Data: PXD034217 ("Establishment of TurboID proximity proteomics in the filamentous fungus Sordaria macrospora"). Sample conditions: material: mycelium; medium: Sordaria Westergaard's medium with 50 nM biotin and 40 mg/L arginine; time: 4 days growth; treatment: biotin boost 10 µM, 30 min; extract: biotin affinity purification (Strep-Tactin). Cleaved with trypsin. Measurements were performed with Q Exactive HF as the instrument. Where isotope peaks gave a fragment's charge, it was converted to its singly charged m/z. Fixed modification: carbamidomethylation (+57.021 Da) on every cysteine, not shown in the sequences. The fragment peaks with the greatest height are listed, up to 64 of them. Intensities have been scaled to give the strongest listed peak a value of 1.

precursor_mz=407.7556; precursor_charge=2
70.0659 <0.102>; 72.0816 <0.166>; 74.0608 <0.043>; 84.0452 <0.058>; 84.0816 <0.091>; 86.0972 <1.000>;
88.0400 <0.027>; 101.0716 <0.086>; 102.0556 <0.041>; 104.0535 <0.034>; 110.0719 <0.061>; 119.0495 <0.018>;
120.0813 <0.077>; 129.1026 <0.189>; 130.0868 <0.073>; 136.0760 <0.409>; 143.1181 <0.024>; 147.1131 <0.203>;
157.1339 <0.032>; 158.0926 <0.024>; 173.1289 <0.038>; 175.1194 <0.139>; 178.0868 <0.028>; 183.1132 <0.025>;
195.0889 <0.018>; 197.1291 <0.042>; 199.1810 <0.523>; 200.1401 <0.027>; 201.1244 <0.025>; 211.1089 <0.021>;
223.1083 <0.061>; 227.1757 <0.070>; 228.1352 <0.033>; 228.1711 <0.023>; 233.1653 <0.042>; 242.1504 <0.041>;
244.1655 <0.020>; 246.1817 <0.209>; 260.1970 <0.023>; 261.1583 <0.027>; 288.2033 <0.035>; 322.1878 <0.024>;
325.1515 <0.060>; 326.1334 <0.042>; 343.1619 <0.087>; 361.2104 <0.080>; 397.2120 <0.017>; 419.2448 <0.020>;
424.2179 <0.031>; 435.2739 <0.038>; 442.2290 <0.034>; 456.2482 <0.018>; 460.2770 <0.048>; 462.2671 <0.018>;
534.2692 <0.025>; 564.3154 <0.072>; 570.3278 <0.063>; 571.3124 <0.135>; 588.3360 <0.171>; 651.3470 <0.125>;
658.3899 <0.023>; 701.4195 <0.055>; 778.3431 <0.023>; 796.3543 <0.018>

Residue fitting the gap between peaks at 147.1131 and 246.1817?
The separation is 99.0686, consistent with valine (V) at residue mass 99.0684.

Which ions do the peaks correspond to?
| m/z | ion |
|---|---|
| 147.1131 | y_1 +K |
| 246.1817 | y_2 +V |
| 361.2104 | y_3 +D |
| 460.2770 | y_4 +V |
| 588.3360 | y_5 +Q |
| 701.4195 | y_6 +I |
| 227.1757 | b_2 +LI |
| 129.1026 | y_1-18 |
| 130.0868 | y_1-17 |
| 228.1711 | y_2-18 |
| 570.3278 | y_5-18 |
| 571.3124 | y_5-17 |
| 199.1810 | a_2 |
| 200.1401 | int. QV-28 |
| 228.1352 | int. QV |
| 242.1504 | int. IQ |
| 343.1619 | int. QVD |
| 442.2290 | int. QVDV |
| 456.2482 | int. IQVD |
| 72.0816 | immonium V |
| 84.0452 | immonium Q-17 |
| 84.0816 | immonium K-17 |
| 86.0972 | immonium L/I |
| 88.0400 | immonium D |
| 101.0716 | immonium Q |

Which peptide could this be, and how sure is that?
LIQVDVK
How sure: almost certain, 99%
Not ruled out: -

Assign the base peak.
The ion at m/z 86.0972 is immonium L/I, corresponding to the immonium ion of leucine or isoleucine.

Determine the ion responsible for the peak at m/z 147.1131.
Ion: y_1. m/z: 147.1131. Corresponds to the last residue (K), charge 1+.

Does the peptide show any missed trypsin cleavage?
No site was missed.

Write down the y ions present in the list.
y1, y2, y3, y4, y5 and y6.